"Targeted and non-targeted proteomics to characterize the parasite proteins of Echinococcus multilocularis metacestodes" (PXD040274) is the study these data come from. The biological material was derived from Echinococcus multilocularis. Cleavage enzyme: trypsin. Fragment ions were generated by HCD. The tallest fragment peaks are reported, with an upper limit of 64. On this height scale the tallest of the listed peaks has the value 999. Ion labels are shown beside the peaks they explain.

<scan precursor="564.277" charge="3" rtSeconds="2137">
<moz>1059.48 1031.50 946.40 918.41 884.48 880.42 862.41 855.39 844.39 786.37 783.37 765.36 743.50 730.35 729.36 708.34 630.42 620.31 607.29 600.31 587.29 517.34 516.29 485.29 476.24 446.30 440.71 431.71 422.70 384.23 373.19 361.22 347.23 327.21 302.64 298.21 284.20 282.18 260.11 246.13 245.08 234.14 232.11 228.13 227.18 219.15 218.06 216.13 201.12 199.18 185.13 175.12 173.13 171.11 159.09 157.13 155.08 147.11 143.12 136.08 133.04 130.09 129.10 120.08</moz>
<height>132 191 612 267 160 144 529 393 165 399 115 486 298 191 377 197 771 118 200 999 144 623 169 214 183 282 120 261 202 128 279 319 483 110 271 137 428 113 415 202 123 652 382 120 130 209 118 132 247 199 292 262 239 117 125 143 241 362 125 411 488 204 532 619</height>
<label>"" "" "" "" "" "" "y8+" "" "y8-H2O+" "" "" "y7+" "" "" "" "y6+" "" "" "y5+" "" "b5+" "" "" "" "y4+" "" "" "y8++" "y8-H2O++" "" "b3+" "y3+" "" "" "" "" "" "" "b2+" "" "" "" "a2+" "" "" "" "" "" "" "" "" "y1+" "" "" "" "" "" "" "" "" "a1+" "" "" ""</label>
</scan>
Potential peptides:
1. C(cam)VLVDLEPGTMDSVR [0.99]
Modified residues: carbamidomethylation on C1 | Chemical formula: C70H119N19O25S2 | Calculated mass: 1689.8066 Da | Observed mass: 1689.809 Da | Stretches of unproven order: C1-V2, V4-D5, L6-E7, S13-V14